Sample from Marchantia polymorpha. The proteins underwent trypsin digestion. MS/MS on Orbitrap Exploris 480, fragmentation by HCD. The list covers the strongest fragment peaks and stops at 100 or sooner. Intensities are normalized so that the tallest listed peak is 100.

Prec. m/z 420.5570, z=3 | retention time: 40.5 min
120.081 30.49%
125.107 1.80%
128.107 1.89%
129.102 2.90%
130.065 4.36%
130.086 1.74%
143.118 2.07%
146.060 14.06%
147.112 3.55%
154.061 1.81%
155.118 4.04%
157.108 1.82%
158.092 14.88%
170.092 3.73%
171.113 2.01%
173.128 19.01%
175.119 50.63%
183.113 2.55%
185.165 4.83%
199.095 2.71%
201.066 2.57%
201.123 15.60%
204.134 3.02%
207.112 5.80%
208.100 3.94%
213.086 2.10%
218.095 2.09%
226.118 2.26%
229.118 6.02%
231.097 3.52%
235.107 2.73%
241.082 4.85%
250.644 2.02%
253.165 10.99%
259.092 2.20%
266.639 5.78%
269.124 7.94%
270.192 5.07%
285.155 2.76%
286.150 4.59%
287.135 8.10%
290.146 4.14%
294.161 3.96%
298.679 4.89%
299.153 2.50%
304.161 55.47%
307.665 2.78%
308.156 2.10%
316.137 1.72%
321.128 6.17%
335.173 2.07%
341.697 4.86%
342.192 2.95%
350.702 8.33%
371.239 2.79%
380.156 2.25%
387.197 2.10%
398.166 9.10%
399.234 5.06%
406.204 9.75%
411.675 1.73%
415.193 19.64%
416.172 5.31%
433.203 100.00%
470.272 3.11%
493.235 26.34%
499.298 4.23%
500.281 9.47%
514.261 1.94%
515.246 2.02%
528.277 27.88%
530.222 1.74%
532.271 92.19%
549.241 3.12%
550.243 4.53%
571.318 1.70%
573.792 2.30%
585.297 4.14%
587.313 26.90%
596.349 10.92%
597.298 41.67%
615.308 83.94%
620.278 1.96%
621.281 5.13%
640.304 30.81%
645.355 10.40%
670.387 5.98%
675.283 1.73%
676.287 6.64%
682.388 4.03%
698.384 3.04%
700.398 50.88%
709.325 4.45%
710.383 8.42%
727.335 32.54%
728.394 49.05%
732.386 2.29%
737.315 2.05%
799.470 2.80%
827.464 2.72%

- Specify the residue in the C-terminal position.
  That is arginine (R).

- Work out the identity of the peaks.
  175.119 [y1 +R], 304.161 [y2 +E], 433.203 [y3 +E], 532.271 [y4 +V], 266.639 [y4++], 645.355 [y5 +L], 732.386 [y6 +S], 573.792 [y9++ +REE], 270.192 [b2 +LR], 399.234 [b3 +E], 528.277 [b4 +E], 615.308 [b5 +S], 308.156 [b5++], 728.394 [b6 +L], 827.464 [b7 +V], 157.108 [y1-H2O], 158.092 [y1-NH3], 286.150 [y2-H2O], 287.135 [y2-NH3], 415.193 [y3-H2O], 416.172 [y3-NH3], 208.100 [y3-H2O++], 514.261 [y4-H2O], 515.246 [y4-NH3], 253.165 [b2-NH3], 597.298 [b5-H2O], 299.153 [b5-H2O++], 710.383 [b6-H2O], 371.239 [a3], 500.281 [a4], 587.313 [a5], 700.398 [a6], 799.470 [a7], 229.118 [int VE], 231.097 [int EE-CO], 241.082 [int EE-H2O], 259.092 [int EE]

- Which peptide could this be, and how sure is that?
  LREESLVEER
Confidence: firm, 99%
Probable second peptide in the scan: LSFSSSGR (2+), giving 201.123 [b2], 406.204 [y4], 493.235 [y5], 640.304 [y6], 727.335 [y7]